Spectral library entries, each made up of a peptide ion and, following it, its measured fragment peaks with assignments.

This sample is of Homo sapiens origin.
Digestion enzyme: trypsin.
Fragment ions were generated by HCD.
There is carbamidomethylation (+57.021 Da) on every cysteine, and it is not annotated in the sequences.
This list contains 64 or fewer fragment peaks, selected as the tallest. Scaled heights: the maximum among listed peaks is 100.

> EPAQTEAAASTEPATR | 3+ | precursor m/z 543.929
101.071   6 immonium Q
102.055   20 a(1)
115.087   3 int(AA-28)
129.102   13
130.050   4
130.086   4
136.075   8
143.081   7 int(AA)
147.113   5
153.066   3
157.097   3
159.076   4 int(AS)
169.097   4 int(PA)
171.076   9 int(ST-18)
175.118   10 y(1)
181.097   11
183.076   3 int(EA-18)
185.092   6
187.107   3
189.087   4 int(ST)
200.103   9 int(AQ)
201.087   3 int(EA)
203.102   7 int(TE-28)
209.092   12 b(2)-18
212.103   3
213.087   7 int(TE-18)
222.631   19 y(4)^2
231.097   10 int(TE)
251.102   4
252.133   6
275.207   4
276.166   4 y(2)
283.139   3
297.155   13 int(PAQ)
300.118   4
347.203   7 y(3)
363.182   5
380.192   3
408.187   6 b(4)-18
427.229   6 y(4)-17
444.255   100 y(4)
491.224   5
509.235   6 b(5)-18
527.243   4 b(5)
555.288   4 y(5)-18
573.298   15 y(5)
620.266   4
638.276   4 b(6)-18
656.287   4 b(6)
674.344   15 y(6)
691.298   4
709.313   6 b(7)-18
725.356   13
727.323   10 b(7)
761.376   20 y(7)
774.316   4
780.350   6 b(8)-18
796.393   4
798.360   12 b(8)
814.404   4 y(8)-18
832.414   6 y(8)
869.394   4 b(9)
905.453   5
992.487   5
ID confidence: confident, 99%

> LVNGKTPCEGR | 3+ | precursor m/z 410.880
185.129   2
185.165   51 a(2)
186.123   10 int(GK)
196.108   3
201.086   2
213.160   10 b(2)
220.107   2
226.118   2
232.141   9 y(2)
237.135   3
238.118   2
265.129   3
266.113   2
282.156   7
283.139   16
287.169   2 int(GKT)
294.156   3
300.166   6 int(NGK)
309.636   7 y(5)^2
322.151   2
327.079   7
339.176   2
351.155   2 y(6)-18^2
358.210   4
361.182   3 y(3)
369.124   6
383.201   2
384.187   6
399.536   7
401.213   17 int(NGKT)
402.725   3
406.188   3
415.206   2 y(7)-18^2
424.206   2 y(7)^2
443.714   2 y(8)-18^2
448.231   8
452.719   5 y(8)^2
492.225   6
500.733   8 y(9)-18^2
507.744   2
509.740   35 y(9)^2
521.214   8 y(4)
529.776   2
530.269   2
530.769   2
534.749   2
540.212   3
546.270   3
550.266   3 y(10)-18^2
558.266   10
559.274   10 y(10)^2
561.308   3
562.320   2
618.266   100 y(5)
620.290   6
675.285   8
701.305   8 y(6)-18
702.286   2 y(6)-17
702.398   2
707.328   2
719.313   58 y(6)
785.369   2
847.416   4 y(7)
904.437   5 y(8)
ID confidence: confident, 99%